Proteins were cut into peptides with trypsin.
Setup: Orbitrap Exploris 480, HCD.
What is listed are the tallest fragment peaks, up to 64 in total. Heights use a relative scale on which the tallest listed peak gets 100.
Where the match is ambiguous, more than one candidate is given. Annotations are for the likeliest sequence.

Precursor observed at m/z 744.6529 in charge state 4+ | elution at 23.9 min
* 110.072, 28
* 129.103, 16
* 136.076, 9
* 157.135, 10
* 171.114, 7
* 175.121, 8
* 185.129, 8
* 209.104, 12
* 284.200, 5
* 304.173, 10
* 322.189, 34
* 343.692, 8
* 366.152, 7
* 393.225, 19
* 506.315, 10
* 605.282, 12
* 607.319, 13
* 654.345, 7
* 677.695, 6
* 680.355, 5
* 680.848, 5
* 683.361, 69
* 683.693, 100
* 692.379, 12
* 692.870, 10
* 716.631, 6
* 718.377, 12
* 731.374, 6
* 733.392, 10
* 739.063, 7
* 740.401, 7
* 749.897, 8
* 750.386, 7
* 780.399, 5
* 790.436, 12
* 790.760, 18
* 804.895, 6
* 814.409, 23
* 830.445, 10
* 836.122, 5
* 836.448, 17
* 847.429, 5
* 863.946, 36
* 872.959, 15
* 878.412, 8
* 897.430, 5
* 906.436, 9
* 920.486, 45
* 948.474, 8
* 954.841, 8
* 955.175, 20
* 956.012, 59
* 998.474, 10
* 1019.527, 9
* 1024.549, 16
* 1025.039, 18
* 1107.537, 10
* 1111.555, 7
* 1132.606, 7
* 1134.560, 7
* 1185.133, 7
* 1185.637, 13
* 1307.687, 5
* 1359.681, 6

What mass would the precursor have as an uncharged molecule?
Evaluating 4 × (m/z − 1.00728) gives 2974.582 Da.

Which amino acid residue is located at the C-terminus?
R, that is, arginine.

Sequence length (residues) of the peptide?
Its length is 28 residues.

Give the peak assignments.
175.121 y1; 605.282 y5; 718.377 y6; 847.429 y7; 948.474 y8; 1359.681 y12; 680.355 y12^2; 780.399 y14^2; 872.959 y16^2; 1185.133 y22^2; 790.436 y22^3; 836.122 y23^3; 954.841 y27^3; 171.114 b2; 607.319 b6; 906.436 b9; 1019.527 b10; 1132.606 b11; 863.946 y16-18^2; 343.692 b7-18^2; 740.401 precursor-17^4; 110.072 immonium H; 955.175 y27^3 M+1; 1185.637 y22^2 M+1

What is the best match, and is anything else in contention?
  IGAEVHPSDILVGKVTPKGETELTAEER [0.99]

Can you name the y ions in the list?
y1, y5, y6, y7, y8, y12, y14, y16, y22, y23 and y27.